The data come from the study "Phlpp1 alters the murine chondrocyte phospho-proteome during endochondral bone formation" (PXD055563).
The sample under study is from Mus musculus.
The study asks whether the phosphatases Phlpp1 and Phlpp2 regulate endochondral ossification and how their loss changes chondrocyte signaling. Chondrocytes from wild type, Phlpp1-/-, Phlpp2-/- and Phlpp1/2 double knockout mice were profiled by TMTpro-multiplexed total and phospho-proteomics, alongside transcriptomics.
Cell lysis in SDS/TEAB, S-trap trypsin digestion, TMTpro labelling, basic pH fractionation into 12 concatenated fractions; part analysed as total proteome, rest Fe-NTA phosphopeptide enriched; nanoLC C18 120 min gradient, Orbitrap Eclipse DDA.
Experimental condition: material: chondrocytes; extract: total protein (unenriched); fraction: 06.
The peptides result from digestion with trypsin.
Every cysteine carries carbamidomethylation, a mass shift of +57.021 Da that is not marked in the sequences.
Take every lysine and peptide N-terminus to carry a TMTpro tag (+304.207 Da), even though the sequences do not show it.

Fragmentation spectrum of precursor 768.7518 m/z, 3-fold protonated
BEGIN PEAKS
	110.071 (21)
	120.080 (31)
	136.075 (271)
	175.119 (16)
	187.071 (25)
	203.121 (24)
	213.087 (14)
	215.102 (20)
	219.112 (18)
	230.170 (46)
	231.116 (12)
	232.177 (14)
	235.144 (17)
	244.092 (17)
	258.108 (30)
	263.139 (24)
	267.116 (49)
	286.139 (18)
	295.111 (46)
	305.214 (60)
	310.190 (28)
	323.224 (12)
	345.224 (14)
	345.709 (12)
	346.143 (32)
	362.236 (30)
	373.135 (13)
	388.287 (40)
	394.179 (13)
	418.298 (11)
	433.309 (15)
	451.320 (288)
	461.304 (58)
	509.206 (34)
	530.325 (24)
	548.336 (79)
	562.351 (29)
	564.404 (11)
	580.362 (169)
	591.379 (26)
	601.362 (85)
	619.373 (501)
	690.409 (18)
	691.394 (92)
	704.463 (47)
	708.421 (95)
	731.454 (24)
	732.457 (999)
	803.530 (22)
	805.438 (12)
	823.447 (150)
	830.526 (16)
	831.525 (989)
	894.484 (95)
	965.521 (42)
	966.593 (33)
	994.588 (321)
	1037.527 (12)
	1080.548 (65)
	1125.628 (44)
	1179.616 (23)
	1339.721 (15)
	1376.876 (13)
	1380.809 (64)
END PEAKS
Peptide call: GVSAIVYMVDAADQEK
How sure: very high
Also possible: none close
Modified residues: only the fixed ones; Formula: C89[13C]14H168N20[15N]4O32S; Precursor error: +0.3 ppm; Backbone bonds with an ion: 15 of 15; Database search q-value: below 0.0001; Source protein: ADP-ribosylation factor-like protein 8A (Arl8a, Q8VEH3); Residues: 88-103; Neutral mass: 2303.234 Da; Order not fixed by the main ion series: none
Explained peaks:
BEGIN PEAKS
	110.071 (21) "?"
	120.080 (31) "?"
	136.075 (271) "imm(Y)"
	175.119 (16) "?"
	187.071 (25) "int DA"
	203.121 (24) "int MV-CO"
	213.087 (14) "?"
	215.102 (20) "int VD"
	219.112 (18) "?"
	230.170 (46) "?"
	231.116 (12) "int MV"
	232.177 (14) "?"
	235.144 (17) "int VY-CO"
	244.092 (17) "int DQ"
	258.108 (30) "int QE"
	263.139 (24) "int VY"
	267.116 (49) "int YM-CO"
	286.139 (18) "int VDA"
	295.111 (46) "int YM"
	305.214 (60) "tag ion"
	310.190 (28) "?"
	323.224 (12) "?"
	345.224 (14) "?"
	345.709 (12) "y3-H2O^2"
	346.143 (32) "int MVD"
	362.236 (30) "b1"
	373.135 (13) "int DQE"
	388.287 (40) "?"
	394.179 (13) "int VYM"
	418.298 (11) "?"
	433.309 (15) "a2"
	451.320 (288) "y1"
	461.304 (58) "b2"
	509.206 (34) "int YMVD"
	530.325 (24) "b3-H2O"
	548.336 (79) "b3"
	562.351 (29) "y2-H2O"
	564.404 (11) "?"
	580.362 (169) "y2"
	591.379 (26) "a4"
	601.362 (85) "b4-H2O"
	619.373 (501) "b4"
	690.409 (18) "y3-H2O"
	691.394 (92) "y3-NH3"
	704.463 (47) "a5"
	708.421 (95) "y3"
	731.454 (24) "?"
	732.457 (999) "b5"
	803.530 (22) "a6"
	805.438 (12) "y4-H2O"
	823.447 (150) "y4"
	830.526 (16) "?"
	831.525 (989) "b6"
	894.484 (95) "y5"
	965.521 (42) "y6"
	966.593 (33) "a7"
	994.588 (321) "b7"
	1037.527 (12) "?"
	1080.548 (65) "y7"
	1125.628 (44) "b8"
	1179.616 (23) "y8"
	1339.721 (15) "b10"
	1376.876 (13) "?"
	1380.809 (64) "?"
END PEAKS